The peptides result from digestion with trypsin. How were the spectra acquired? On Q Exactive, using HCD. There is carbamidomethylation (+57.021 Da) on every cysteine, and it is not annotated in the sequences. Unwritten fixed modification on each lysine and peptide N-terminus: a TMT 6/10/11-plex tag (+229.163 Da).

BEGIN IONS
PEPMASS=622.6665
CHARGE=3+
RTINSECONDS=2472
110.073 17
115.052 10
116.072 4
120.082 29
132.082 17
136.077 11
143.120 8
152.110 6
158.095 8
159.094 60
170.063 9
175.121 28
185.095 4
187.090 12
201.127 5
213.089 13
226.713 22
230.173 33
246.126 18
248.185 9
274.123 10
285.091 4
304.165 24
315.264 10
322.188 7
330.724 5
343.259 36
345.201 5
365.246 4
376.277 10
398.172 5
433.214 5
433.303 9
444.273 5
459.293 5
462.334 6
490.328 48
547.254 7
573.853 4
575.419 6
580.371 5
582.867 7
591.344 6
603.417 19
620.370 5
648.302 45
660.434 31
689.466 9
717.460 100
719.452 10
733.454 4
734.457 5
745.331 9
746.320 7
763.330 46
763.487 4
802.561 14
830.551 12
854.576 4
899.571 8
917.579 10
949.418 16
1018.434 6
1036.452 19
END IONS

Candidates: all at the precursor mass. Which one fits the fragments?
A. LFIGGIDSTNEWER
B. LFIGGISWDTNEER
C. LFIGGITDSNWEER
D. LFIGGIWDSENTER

B, peptide LFIGGISWDTNEER. b and y ions with a match: 9 for A, 15 for B, 10 for C and 10 for D.

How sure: high, 99%
Peak assignments: 175.121 -> y1; 304.165 -> y2; 433.214 -> y3; 547.254 -> y4; 648.302 -> y5; 763.330 -> y6; 949.418 -> y7; 1036.452 -> y8; 343.259 -> b1; 490.328 -> b2; 603.417 -> b3; 660.434 -> b4; 717.460 -> b5; 830.551 -> b6; 917.579 -> b7; 158.095 -> y1-NH3; 745.331 -> y6-H2O; 1018.434 -> y8-H2O; 899.571 -> b7-H2O; 315.264 -> a1; 462.334 -> a2; 575.419 -> a3; 689.466 -> a5; 802.561 -> a6; 115.052 -> int(GG); 201.127 -> int(IS); 246.126 -> int(SW-CO); 274.123 -> int(SW); 120.082 -> imm. F; 159.094 -> imm. W; 230.173 -> intact tag